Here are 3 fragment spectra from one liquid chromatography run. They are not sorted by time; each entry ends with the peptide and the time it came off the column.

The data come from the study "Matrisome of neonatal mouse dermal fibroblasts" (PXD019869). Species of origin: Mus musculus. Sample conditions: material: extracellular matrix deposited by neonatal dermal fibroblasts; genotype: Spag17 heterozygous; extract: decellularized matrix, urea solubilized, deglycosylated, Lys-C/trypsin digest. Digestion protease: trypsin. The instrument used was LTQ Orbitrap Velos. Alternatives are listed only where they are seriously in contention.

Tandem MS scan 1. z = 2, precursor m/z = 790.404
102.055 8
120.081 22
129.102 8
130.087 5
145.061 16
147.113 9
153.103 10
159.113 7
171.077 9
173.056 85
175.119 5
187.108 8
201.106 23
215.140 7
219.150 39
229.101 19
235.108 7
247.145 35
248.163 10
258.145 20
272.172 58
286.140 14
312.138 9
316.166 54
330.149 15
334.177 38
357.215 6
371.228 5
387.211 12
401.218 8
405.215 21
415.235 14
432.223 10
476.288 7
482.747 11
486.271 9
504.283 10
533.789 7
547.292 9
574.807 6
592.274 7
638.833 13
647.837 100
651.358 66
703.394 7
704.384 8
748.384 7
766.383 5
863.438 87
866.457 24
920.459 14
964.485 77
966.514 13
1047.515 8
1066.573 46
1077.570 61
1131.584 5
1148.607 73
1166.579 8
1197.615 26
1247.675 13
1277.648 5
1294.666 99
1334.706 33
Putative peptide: (carb)-EIPMTVYRPAMTK, 90%
Ions assigned:
- y11^2, 647.837
- y11, 1294.666
- b1, 173.056
- y9, 1066.573
- y10, 1197.615
- y7, 866.457
- a2, 258.145
- a1, 145.061
- internal PMT, 330.149
- b2, 286.140
- y11-H2O^2, 638.833
- y2, 248.163
- y5, 547.292
- y1, 147.113
- internal PMT-H2O, 312.138
- y1-H2O, 129.102
- y12^2, 704.384
- E immonium, 102.055
- y6, 703.394
- internal PMTVYR, 748.384
- y9^2, 533.789
- y1-NH3, 130.087
- y11-NH3, 1277.648
RT (min): 56.5

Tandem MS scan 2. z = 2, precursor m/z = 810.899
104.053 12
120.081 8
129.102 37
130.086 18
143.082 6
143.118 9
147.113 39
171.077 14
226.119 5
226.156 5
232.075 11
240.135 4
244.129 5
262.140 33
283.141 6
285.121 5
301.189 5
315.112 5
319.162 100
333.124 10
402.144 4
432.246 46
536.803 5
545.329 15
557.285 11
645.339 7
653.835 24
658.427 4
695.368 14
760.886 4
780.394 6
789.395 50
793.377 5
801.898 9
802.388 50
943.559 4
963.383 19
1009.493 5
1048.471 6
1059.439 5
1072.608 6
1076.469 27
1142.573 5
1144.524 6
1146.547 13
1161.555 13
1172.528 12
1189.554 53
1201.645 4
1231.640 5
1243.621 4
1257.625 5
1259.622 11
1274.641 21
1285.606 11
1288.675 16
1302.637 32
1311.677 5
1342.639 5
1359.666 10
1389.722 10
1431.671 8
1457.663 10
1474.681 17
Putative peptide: (carb)-GMTSEERELLIGDK, 85%
Ions assigned:
- y3, 319.162
- b10, 1189.554
- parent-NH3^2, 802.388
- y4, 432.246
- y1, 147.113
- y1-H2O, 129.102
- y2, 262.140
- b11, 1302.637
- b9, 1076.469
- a11, 1274.641
- b8, 963.383
- y1-NH3, 130.086
- b13, 1474.681
- y11, 1288.675
- y5, 545.329
- y12^2, 695.368
- a10, 1161.555
- M immonium, 104.053
- b10-NH3, 1172.528
- b2, 232.075
- b11-NH3, 1285.606
- b3, 333.124
- y12, 1389.722
- b12, 1359.666
- b13-NH3, 1457.663
- parent-H2O^2, 801.898
- a9, 1048.471
- y9, 1072.608
- b9-NH3, 1059.439
- y2-H2O, 244.129
- b3-H2O, 315.112
- b12-NH3, 1342.639
- y9^2, 536.803
- y10, 1201.645
- y13^2, 760.886
- y8, 943.559
- b4-H2O, 402.144
RT (min): 57.8

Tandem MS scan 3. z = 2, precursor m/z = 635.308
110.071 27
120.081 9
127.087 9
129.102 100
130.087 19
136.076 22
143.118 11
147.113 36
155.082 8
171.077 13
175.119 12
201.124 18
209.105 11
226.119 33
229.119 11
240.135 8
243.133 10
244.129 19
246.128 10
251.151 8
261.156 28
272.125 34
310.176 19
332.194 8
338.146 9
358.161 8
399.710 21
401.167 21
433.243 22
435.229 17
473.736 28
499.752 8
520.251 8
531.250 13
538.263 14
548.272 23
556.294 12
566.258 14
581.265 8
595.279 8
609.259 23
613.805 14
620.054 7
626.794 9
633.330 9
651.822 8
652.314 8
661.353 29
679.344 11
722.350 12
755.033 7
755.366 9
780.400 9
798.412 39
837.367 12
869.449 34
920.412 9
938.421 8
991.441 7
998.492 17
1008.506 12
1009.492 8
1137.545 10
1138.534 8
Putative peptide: (carb)-DLEAHIDTANK, 90%
Ions assigned:
- y1-H2O, 129.102
- y7, 798.412
- y1, 147.113
- b2, 272.125
- y8, 869.449
- y6, 661.353
- y2, 261.156
- H immonium, 110.071
- y5, 548.272
- b5, 609.259
- y4, 433.243
- b3, 401.167
- y7^2, 399.710
- y1-NH3, 130.087
- a2, 244.129
- internal ID-CO, 201.124
- y9, 998.492
- y8^2, 435.229
- b6, 722.350
- y10^2, 556.294
- internal AH, 209.105
- internal ID, 229.119
- internal LE, 243.133
- parent-NH3^2, 626.794
- internal EAH, 338.146
- b8-H2O, 920.412
- y7-H2O, 780.400
- internal HI, 251.151
- y9^2, 499.752
- y3, 332.194
- b8, 938.421
RT (min): 26.1